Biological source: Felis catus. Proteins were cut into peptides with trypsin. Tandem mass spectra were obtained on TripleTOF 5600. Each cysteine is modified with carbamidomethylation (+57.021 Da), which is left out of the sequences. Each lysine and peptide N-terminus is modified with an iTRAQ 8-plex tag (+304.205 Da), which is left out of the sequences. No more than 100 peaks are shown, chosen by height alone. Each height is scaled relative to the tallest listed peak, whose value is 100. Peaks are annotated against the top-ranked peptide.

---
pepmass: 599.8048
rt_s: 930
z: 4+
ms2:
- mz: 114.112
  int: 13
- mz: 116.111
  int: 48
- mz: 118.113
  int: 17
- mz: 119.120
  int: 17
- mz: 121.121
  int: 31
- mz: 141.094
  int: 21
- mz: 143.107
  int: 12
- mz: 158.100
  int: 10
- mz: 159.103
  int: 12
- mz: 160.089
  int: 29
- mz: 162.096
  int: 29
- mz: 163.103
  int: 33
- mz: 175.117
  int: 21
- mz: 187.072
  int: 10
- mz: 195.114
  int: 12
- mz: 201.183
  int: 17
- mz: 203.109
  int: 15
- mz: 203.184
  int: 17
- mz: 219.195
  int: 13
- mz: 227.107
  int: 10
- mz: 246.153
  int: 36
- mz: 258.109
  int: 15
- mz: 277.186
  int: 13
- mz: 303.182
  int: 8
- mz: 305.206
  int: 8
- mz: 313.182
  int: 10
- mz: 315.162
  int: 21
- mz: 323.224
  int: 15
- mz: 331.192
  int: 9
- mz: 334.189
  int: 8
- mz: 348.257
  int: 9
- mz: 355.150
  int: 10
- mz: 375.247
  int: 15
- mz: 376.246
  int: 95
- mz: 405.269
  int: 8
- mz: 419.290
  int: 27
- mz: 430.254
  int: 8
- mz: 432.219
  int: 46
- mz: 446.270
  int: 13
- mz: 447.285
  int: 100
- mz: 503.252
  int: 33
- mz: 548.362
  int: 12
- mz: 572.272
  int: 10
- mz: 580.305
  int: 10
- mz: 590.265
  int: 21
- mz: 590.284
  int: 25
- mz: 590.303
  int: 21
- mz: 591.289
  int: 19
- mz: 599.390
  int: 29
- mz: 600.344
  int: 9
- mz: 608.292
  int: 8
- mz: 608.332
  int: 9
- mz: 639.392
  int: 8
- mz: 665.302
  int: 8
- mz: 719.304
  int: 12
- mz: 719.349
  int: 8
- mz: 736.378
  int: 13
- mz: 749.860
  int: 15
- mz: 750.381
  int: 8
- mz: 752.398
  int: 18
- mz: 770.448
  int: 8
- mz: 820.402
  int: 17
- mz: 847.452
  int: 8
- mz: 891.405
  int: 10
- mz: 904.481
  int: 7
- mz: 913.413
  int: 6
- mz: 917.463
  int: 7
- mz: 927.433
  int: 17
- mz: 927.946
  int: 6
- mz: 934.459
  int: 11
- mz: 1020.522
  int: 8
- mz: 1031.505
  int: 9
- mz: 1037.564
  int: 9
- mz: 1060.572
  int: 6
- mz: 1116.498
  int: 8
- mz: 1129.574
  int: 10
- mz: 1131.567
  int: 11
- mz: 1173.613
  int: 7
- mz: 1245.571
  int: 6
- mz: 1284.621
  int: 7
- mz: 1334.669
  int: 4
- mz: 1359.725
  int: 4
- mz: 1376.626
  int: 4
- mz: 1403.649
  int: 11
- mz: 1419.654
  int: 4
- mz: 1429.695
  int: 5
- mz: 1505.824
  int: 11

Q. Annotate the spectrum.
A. 447.285: b2 | 376.246: b1 | 116.111: reporter | 432.219: y4 | 246.153: y2 | 503.252: y5 | 121.121: reporter | 419.290: a2 | 590.284: y6 | 175.117: y1 | 591.289: y6 13C | 118.113: reporter | 119.120: reporter | 749.860: y14^2 | 114.112: reporter | 1505.824: b11 | 572.272: y6-18 | 891.405: y9 | 348.257: a1 | 770.448: b5 | 1245.571: y12 | 1359.725: b10-17

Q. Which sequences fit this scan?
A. AAPPEQPRPQEATESAGEAR (very high, 99%)

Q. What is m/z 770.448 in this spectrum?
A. m/z 770.448: b5, the first 5 residues (AAPPE), charge 1+.

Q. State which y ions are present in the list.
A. y1, y2, y4, y5, y6, y9, y12 and y14.